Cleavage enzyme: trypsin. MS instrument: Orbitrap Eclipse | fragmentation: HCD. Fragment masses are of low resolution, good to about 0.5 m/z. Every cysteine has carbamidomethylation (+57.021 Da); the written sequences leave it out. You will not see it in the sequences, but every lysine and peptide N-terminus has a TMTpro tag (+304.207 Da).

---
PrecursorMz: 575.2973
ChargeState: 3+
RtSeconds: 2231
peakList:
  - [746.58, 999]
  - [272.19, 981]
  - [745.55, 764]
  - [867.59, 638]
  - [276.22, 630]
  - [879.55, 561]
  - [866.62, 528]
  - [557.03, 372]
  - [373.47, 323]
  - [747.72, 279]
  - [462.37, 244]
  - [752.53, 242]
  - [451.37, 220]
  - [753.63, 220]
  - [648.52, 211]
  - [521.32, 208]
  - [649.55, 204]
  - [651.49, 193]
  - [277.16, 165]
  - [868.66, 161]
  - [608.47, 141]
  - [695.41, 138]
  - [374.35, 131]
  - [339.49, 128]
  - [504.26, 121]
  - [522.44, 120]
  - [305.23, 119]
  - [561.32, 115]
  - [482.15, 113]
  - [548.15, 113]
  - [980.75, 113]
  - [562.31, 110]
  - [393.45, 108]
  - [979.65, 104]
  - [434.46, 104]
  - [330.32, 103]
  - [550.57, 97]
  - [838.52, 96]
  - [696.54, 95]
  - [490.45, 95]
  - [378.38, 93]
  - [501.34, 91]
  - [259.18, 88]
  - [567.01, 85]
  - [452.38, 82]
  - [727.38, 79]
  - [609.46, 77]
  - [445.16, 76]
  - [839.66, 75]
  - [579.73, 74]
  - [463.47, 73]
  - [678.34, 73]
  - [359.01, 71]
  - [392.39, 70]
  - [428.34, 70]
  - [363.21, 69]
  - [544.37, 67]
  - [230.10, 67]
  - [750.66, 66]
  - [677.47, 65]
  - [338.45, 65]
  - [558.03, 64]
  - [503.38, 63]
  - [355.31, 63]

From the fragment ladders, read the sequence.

For precursor m/z 575.2973 and charge 3+: neutral mass 1722.870 Da.

y series, read from the C-terminus, starting from water plus a proton (19.018):
y2 276.22: +257.20 = a gap that fits A + W, or C(+57.02) + P, or E + Q, or R + T (order open)
y 462.37: +186.15 = a gap that fits W, or A + D, or E + G, or S + V (order open)
y 561.32: +98.95 = V
y 648.52: +87.20 = S
y 745.55: +97.03 = P
From the final y ion to the whole peptide (MH+): 978.33 = a stretch that the mass alone does not identify

b-ion series, N-terminus onward, starting at 1.007 (a proton):
b1 392.39: +391.38 = S with the terminal +304.21
b2 521.32: +128.93 = E
b3 608.47: +87.15 = S
b4 695.41: +86.94 = S
b5 752.53: +57.12 = G
b6 866.62: +114.09 = N
b7 979.65: +113.03 = L/I

Putting the steps together: SESSGNLPSV(186.15 Da)(257.20 Da). This is not a full sequence. Any L could be I.

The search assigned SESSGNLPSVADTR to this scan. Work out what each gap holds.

AD weighs 186.064, for the gap of 186.15.
TR weighs 257.149, for the gap of 257.20.
Total: 1722.871 Da calculated, 1722.870 Da from the precursor.

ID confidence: almost certain, 99%
Ion assignments: 276.22 is y2 | 462.37 is y4 | 561.32 is y5 | 648.52 is y6 | 745.55 is y7 | 373.47 is y7 2+ | 392.39 is b1 | 521.32 is b2 | 608.47 is b3 | 695.41 is b4 | 752.53 is b5 | 866.62 is b6 | 979.65 is b7 | 490.45 is b7 2+ | 259.18 is y2-NH3 | 544.37 is y5-NH3 | 503.38 is b2-H2O | 677.47 is b4-H2O | 838.52 is a6 | 463.47 is y4 M+1